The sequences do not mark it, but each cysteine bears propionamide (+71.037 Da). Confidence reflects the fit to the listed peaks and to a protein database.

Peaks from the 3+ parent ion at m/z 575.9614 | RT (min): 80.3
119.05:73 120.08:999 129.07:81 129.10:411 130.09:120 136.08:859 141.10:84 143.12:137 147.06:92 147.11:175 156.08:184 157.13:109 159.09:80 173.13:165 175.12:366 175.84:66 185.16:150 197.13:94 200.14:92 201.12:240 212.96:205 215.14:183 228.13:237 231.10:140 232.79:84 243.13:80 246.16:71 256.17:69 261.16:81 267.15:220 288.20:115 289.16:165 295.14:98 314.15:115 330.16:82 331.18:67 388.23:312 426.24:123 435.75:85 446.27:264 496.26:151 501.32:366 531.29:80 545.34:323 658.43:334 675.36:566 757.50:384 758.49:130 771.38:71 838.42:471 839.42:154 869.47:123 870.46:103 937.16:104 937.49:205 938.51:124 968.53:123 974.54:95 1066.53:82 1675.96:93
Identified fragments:
m/z 175.12: y1 +R
m/z 289.16: y2 +N
m/z 388.23: y3 +V
m/z 501.32: y4 +L
m/z 675.36: y5 +C
m/z 838.42: y6 +Y
m/z 937.49: y7 +V
m/z 1066.53: y8 +E
m/z 228.13: b3 +GGI
m/z 200.14: a3
m/z 330.16: internal TEV
m/z 136.08: immonium Y
Sequences that fit: {"GGIMSLTEVYCLVNR": "99%"}
Elemental formula: C74H124N20O23S2; Precursor mass error: +2.0 ppm; From protein: Vacuolar protein-sorting-associated protein 36 (VPS36, A5PK00); Position in protein: 261-275; Taxon: Bos taurus

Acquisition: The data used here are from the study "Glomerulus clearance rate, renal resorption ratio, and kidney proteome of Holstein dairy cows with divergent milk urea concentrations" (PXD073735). Species of origin: Bos taurus. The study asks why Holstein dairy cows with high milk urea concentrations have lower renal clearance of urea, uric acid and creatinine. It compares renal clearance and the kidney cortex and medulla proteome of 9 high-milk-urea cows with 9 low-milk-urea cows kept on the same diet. The sample: strain: German Holstein; material: kidney cortex and medulla; medium: total mixed ration, 15% crude protein. The sample was digested using trypsin. The mass spectrometer used for acquisition was Q Exactive HF.